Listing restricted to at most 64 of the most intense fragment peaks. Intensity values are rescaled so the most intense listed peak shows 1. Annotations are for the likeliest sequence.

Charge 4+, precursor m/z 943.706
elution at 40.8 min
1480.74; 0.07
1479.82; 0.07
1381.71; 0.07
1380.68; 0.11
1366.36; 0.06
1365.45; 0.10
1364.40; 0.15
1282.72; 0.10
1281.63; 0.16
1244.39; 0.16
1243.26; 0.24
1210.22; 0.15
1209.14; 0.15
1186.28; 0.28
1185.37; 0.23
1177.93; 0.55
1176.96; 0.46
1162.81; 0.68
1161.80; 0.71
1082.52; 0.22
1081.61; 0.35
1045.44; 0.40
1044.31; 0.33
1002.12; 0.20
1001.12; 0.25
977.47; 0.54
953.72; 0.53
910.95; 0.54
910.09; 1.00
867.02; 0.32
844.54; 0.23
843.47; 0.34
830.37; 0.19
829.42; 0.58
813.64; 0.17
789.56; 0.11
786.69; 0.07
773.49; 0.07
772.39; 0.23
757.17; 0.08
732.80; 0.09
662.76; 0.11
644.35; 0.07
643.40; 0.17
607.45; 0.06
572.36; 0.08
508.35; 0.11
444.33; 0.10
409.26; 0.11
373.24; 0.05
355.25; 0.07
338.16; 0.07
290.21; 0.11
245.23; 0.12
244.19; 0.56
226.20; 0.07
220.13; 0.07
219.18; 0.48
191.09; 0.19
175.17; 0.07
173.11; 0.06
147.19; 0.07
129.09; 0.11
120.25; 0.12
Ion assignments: [(147.19, "y1 +K"), (244.19, "y2 +P"), (373.24, "y3 +E"), (444.33, "y4 +A"), (572.36, "y5 +Q"), (643.40, "y6 +A"), (772.39, "y7 +E"), (843.47, "y8 +A"), (1045.44, "y10 +MA"), (1480.74, "y25 2+"), (1161.80, "y30 3+"), (1185.37, "y31 3+ +A"), (1209.14, "y32 3+ +A"), (219.18, "b2 +FA"), (290.21, "b3 +A"), (1479.82, "b13"), (1243.26, "b21 2+"), (829.42, "b21 3+"), (1364.40, "b23 2+ +IE"), (910.09, "b23 3+"), (953.72, "b24 3+ +M"), (977.47, "b25 3+ +A"), (1001.12, "b26 3+ +A"), (1176.96, "b31 3+"), (129.09, "y1-H2O"), (226.20, "y2-H2O"), (355.25, "y3-H2O"), (191.09, "a2"), (867.02, "b15 2+ or b22 3+"), (773.49, "y7 13C"), (844.54, "y8 13C")]
Candidates, best first:
  FAAPAQPEEERRPRPHDEELEIEMAAEAQAEPK, 99%
PTMs: none
Explained intensity: 60%
Cleavages seen: 16 of 32
From protein: Microtubule-associated protein 2 (Map2, P20357)
Location: 1317-1349
Organism: Mus musculus
Observed mass: 3770.795 Da

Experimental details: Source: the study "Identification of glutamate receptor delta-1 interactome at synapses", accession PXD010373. Sample species: Mus musculus. Sample conditions: strain: Swiss; material: brain synaptic membrane fraction; time: postnatal day 15; extract: immunoprecipitation, on-bead tryptic digest. For digestion, trypsin was used. MS/MS on Orbitrap Fusion Lumos, fragmentation by HCD. Low-resolution MS/MS; allow 0.5 m/z on fragment masses.